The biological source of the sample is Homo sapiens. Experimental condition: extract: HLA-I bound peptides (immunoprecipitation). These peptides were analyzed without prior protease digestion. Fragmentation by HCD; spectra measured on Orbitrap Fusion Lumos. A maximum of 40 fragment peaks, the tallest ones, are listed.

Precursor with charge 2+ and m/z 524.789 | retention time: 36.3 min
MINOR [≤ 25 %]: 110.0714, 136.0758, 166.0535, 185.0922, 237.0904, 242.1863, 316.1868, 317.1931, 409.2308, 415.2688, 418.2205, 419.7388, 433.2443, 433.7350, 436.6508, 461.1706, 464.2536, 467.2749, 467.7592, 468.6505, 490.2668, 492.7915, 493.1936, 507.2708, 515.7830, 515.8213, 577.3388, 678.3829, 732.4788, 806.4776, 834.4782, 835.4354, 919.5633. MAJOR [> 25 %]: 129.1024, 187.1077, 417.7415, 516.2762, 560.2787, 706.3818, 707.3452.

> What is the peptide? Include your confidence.
DVKELKVAM[Oxidation]
Confidence: 99%

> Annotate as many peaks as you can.
- y1, 166.0535
- y2, 237.0904
- y4, 464.2536
- y5, 577.3388
- y6, 706.3818
- y7, 834.4782
- y7(2+), 417.7415
- y8(2+), 467.2749
- y7-17(2+), 409.2308
- a2, 187.1077
- parent-64(2+), 492.7915
- parent-18(2+), 515.7830
- parent-17(2+), 516.2762
Likely interfering peptide: KLKAKYPSL (2+), giving b2 242.1863, y3 316.1868, y6 678.3829, b6 732.4788, y7 806.4776, y8 919.5633